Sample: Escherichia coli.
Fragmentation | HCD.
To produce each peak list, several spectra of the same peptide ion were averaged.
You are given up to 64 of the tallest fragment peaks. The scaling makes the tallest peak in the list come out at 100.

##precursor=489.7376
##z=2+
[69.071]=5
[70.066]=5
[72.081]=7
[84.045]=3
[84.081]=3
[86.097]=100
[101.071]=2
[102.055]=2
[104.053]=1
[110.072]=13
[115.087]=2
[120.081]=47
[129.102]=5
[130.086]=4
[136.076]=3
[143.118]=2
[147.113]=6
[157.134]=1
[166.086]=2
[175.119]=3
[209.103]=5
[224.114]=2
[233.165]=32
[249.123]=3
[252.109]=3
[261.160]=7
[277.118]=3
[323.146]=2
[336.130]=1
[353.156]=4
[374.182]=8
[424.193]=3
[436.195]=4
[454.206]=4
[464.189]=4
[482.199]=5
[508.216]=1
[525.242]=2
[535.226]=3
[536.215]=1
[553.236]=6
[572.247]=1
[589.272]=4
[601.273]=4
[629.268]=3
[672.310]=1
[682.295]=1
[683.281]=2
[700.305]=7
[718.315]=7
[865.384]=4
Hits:
1. IFETNHAF | 99%
Modifications: none | Share of listed intensity explained: 76% | Bonds covered: 5 of 7
Assignments: 84.045 = immonium E-H2O | 86.097 = immonium L/I | 102.055 = immonium E | 110.072 = immonium H | 120.081 = immonium F | 166.086 = y1 | 209.103 = int. HA | 224.114 = int. NH-CO | 233.165 = a2 | 249.123 = int. FE-CO | 252.109 = int. NH | 261.160 = b2 | 277.118 = int. FE | 323.146 = int. NHA | 353.156 = int. TNH | 374.182 = y3 | 424.193 = y7-H2O++ | 482.199 = int. ETNH | 572.247 = y5-NH3 | 589.272 = y5 | 700.305 = y6-H2O | 718.315 = y6 | 865.384 = y7